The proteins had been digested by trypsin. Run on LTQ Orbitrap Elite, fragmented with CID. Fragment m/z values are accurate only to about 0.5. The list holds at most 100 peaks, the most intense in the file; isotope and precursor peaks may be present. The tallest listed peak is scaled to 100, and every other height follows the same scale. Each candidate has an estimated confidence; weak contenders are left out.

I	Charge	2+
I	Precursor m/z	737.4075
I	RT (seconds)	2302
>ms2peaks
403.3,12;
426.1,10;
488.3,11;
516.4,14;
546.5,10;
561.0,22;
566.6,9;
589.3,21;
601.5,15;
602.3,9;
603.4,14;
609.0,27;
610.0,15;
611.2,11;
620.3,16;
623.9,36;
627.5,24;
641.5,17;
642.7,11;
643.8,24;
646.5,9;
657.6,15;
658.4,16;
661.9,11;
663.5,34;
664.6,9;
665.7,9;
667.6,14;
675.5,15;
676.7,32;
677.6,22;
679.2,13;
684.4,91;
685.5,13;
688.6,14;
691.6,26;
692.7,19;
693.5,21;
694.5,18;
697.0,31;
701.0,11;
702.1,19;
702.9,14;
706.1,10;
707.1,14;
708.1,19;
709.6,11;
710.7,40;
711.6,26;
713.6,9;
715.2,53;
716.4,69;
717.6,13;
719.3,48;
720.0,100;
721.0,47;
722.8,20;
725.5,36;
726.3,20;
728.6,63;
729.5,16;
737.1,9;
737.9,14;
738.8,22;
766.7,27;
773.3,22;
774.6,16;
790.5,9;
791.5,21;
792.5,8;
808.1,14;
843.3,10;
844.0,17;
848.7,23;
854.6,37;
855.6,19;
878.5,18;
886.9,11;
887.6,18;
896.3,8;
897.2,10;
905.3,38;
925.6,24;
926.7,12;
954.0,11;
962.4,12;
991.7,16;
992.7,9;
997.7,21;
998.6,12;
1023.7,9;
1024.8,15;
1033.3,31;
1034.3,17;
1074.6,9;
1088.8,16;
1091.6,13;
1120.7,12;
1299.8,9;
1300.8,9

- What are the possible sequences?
  INSAYALGGPELLR
Estimated probability: 0.99
Next best: none found

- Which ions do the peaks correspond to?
  684.4: y6
728.6: prec-H2O(2+)
854.6: y8
623.9: y12(2+)
627.5: y5
925.6: y9
855.6: y8 13C
620.3: b6
1088.8: y10
603.4: b6-NH3
685.5: y6 13C
926.7: y9 13C
790.5: b8
1299.8: b13